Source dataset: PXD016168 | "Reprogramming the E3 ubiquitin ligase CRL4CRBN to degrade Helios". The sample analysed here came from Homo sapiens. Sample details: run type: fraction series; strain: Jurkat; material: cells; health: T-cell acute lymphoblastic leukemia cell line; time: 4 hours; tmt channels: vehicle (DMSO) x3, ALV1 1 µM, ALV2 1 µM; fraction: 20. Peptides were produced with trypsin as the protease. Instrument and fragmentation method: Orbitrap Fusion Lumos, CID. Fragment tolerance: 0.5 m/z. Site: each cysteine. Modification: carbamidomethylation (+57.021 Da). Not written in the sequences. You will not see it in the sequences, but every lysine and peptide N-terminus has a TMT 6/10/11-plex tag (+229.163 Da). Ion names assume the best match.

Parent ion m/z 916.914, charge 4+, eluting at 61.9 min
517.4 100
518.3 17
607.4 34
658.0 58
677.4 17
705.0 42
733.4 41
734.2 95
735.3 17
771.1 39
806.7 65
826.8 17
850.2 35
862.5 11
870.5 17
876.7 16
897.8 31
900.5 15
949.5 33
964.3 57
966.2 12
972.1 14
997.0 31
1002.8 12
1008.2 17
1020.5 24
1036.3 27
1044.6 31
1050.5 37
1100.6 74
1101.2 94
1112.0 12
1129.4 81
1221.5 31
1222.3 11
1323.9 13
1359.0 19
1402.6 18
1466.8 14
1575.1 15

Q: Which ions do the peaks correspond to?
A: 517.4 y5, 677.4 y6 +C, 734.2 y7 +G, 862.5 y8 +Q, 949.5 y9 +S, 1020.5 y10 +A, 705.0 y14++, 733.4 y15++ +G, 826.8 y17++ +GE, 607.4 b10++, 658.0 b11++ +T, 771.1 b13++ +PE, 806.7 b14++ +A, 850.2 b15++ +S, 964.3 b17++ +LD, 1036.3 b19++ +SG, 1100.6 b20++ +E, 1129.4 b21++ +G, 1221.5 b23++ +PS, 1359.0 b26++ +GM(ox)A, 1402.6 b27++ +S, 1575.1 b30++ +QGC, 518.3 y5 M+1, 735.3 y7 M+1

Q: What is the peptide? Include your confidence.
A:
1) LQGTSSHSADTPEASLDSGEGPSGM(ox)ASQGCPSASR	confident

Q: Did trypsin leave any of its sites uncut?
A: No missed cleavages.

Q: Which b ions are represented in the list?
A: b10, b11, b13, b14, b15, b17, b19, b20, b21, b23, b26, b27 and b30.

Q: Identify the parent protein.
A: Death domain-associated protein 6 (DAXX, Q9UER7), residues 398 to 432.

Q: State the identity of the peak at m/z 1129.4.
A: Ion: b21++. m/z: 1129.4. Corresponds to the first 21 residues (LQGTSSHSADTPEASLDSGEG), charge 2+.